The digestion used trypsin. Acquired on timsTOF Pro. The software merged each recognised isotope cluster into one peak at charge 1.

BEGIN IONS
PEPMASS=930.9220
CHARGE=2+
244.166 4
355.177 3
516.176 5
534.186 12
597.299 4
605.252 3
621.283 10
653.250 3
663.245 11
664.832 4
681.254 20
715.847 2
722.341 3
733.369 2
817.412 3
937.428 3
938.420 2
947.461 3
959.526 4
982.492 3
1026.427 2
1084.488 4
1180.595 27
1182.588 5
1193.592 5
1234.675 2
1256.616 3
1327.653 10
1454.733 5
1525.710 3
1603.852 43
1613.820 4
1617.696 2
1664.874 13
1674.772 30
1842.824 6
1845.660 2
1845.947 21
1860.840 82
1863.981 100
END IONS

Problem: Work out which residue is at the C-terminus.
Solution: That is lysine (K).

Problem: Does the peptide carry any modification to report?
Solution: Yes, record hydroxyisobutyrylation on K10.

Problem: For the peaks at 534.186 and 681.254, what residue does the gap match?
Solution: With a residue mass of 147.068, phenylalanine (F) matches the gap of 147.068.

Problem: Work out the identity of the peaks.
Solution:
244.17	y2 +PK
621.28	y5 +FDD
982.49	y7 +FK[+86.0368]
1180.60	y9 +PT
1327.65	y10 +F
1674.77	y13 +MDT
534.19	b5
681.25	b6 +F
1026.43	b9 +PTF
1617.70	b13
817.41	y6-H2O
1525.71	y12-H2O
516.18	b5-H2O
663.25	b6-H2O
1860.84	precursor

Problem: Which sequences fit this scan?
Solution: GEMDTFPTFK[+86.0368]FDDPK (90%)

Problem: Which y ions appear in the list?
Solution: y2, y5, y7, y9, y10 and y13.

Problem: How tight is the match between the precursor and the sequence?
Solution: The calculated value is m/z 930.9217, and the resulting error is +0.4 ppm.

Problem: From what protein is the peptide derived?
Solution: ATP synthase peripheral stalk subunit F6, mitochondrial (Atp5pf, P97450), residues 85 to 99.